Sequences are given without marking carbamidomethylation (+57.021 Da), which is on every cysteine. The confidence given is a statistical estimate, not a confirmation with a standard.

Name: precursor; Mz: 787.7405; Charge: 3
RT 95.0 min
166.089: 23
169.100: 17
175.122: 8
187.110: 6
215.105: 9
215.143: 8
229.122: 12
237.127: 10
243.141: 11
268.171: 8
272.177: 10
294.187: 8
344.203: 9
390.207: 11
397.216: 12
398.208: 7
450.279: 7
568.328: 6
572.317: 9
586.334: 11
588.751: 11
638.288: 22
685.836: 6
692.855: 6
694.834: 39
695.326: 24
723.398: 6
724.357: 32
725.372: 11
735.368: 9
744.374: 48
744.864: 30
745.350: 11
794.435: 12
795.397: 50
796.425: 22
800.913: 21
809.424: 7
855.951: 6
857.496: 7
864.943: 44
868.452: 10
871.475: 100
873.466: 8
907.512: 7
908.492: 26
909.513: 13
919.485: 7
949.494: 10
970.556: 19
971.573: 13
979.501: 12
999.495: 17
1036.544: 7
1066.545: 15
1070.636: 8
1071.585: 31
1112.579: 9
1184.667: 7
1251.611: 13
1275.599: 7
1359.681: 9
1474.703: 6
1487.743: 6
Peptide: ELEESHDQHAVLVLQPAVEAF
Confidence: 90%
Precursor mass error: +14.7 ppm; Share of listed intensity explained: 27%; Protein match: E3 ubiquitin-protein ligase HUWE1 (HUWE1, Q7Z6Z7); Position in protein: 3866-3886; Protein's organism: Homo sapiens; Precursor neutral mass: 2360.200 Da; Peptide ends: one end was not made by the enzyme; Order taken from the database: E1-A10, P16-E19
Fragment annotation: 166.089 -> y1+ | 215.143 -> a2+ | 237.127 -> y2+ | 268.171 -> internal PAV | 397.216 -> internal PAVE | 588.751 -> b10++ | 638.288 -> b11++ | 685.836 -> b12-H2O++ | 694.834 -> b12++ | 735.368 -> b13-H2O++ | 744.374 -> b13++ | 800.913 -> b14++ | 864.943 -> b15++ | 1487.743 -> b13+

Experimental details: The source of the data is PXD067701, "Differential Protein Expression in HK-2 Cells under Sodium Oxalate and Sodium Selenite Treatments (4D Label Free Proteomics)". Sample species: Homo sapiens. The sample: strain: HK-2; material: cells. The proteins were cleaved with trypsin. MS instrument: Q Exactive | fragmentation: HCD.